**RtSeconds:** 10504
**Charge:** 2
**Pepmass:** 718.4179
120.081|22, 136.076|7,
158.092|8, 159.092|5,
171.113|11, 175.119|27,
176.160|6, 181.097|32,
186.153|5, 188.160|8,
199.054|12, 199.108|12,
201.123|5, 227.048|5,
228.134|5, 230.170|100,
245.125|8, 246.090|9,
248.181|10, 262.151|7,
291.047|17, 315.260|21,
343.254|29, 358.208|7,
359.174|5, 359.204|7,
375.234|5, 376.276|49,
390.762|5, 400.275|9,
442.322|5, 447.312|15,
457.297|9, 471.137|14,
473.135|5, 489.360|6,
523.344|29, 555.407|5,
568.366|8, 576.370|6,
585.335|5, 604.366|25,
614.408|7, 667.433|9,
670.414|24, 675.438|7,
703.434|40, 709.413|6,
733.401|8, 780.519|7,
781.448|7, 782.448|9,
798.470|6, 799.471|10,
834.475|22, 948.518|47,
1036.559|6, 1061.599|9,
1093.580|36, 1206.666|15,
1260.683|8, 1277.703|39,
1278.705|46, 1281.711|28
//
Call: [+229.1629]-LGGFVMNILSR [near certain, 99%]
Mods: a TMT 6/10/11-plex tag on the N-terminus
Calculated mass: 1434.8220 Da
Mass error: -0.5 ppm
Bond coverage: 10 of 10
Protein: Symplekin (SYMPK, Q92797)
Fragment matches: 120.08 -> imm(F), 158.09 -> y1-NH3, 175.12 -> y1, 230.17 -> whole tag, 245.13 -> y2-NH3, 262.15 -> y2, 315.26 -> a1, 343.25 -> b1, 358.21 -> y3-NH3, 359.17 -> internal-MNI, 375.23 -> y3, 400.28 -> b2, 457.30 -> b3, 576.37 -> a4, 585.34 -> y5-NH3, 604.37 -> b4, 675.44 -> a5, 703.43 -> b5, 709.41 -> parent-H2O(2+), 733.40 -> y6, 834.48 -> b6, 948.52 -> b7, 1036.56 -> y9, 1061.60 -> b8, 1093.58 -> y10

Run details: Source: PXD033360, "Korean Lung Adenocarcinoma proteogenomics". Taxon: Homo sapiens. The sample: material: lung tissue; clinical group: never-smoker lung adenocarcinoma without EGFR or ALK alteration; extract: tryptic peptides, high-pH reversed-phase fraction, global proteome; fraction: 11. Digest: trypsin. The instrument in this experiment was Q Exactive; ions were fragmented by HCD.